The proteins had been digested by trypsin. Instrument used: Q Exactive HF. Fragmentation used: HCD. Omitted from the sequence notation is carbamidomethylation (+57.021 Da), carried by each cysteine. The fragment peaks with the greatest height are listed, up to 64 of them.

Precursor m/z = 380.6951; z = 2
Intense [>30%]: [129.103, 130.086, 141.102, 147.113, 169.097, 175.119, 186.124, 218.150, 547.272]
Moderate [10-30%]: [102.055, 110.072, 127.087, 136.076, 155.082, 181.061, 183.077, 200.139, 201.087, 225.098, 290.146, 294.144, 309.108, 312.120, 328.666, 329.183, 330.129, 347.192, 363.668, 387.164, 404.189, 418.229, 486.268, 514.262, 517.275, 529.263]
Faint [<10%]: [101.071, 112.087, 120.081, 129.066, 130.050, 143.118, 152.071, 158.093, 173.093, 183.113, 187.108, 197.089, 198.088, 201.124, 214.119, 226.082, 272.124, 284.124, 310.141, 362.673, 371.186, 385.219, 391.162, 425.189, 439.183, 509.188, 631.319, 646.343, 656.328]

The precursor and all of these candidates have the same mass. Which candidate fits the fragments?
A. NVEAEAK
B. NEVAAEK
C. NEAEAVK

Option A.

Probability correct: 0.99
Matched peaks: {"102.06": "Imm-E", "129.10": "y1-H2O", "130.09": "y1-NH3", "147.11": "y1", "186.12": "a2", "197.09": "b2-NH3", "200.14": "y2-H2O", "201.12": "y2-NH3", "214.12": "b2", "218.15": "y2", "272.12": "internal-AEA", "312.12": "internal-EAE-H2O", "329.18": "y3-H2O", "330.13": "internal-EAE", "347.19": "y3", "418.23": "y4", "529.26": "y5-H2O", "547.27": "y5", "646.34": "y6"}